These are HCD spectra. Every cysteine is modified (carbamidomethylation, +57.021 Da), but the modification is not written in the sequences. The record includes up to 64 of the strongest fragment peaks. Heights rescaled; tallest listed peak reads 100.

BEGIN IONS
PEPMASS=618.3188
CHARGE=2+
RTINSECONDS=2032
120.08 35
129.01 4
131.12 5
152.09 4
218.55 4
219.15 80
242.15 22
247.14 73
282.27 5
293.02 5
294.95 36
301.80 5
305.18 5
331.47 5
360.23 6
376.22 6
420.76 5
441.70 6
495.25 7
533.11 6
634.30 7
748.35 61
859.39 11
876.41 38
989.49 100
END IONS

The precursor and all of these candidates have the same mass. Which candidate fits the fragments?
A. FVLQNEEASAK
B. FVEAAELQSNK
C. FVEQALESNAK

Option: A; peptide: FVLQNEEASAK.

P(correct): 99%
Matched peaks: 305.18 y3, 376.22 y4, 634.30 y6, 748.35 y7, 876.41 y8, 989.49 y9, 495.25 y9++, 247.14 b2, 360.23 b3, 219.15 a2, 242.15 int. LQ, 120.08 imm F